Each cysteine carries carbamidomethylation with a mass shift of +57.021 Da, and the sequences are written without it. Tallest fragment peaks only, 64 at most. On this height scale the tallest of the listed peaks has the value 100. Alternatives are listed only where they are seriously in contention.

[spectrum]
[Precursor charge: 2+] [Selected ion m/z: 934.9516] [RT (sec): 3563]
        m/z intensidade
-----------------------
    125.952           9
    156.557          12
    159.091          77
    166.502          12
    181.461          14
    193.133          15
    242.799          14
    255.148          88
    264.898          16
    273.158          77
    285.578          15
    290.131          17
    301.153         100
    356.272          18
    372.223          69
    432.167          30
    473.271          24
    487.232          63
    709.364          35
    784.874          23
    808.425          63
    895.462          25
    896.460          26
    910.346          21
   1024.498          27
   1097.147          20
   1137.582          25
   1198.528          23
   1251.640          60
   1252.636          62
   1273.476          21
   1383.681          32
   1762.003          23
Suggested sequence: WIWMNLESPTHTPQK as its M+1 isotope (likely, 75%); or WIWMN[Deamidated]LESPTHTPQK (long shot, 15%)
From protein: 4-galactosyl-N-acetylglucosaminide 3-alpha-L-fucosyltransferase 9 (FUT9, Q9Y231)
Measured neutral mass: 1867.889 Da (M+1 peak)
Matched peaks under the best match:
m/z 159.091: immonium W
m/z 372.223: y3
m/z 808.425: y7
m/z 1252.636: y11+i
m/z 1251.640: y11
m/z 432.167: int. WMN
m/z 1024.498: y9
m/z 896.460: y8+i
m/z 1137.582: y10
m/z 895.462: y8
m/z 473.271: y4
m/z 784.874: y13^2

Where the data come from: Source species: Homo sapiens. Protease: trypsin. MS2 fragmentation method: HCD.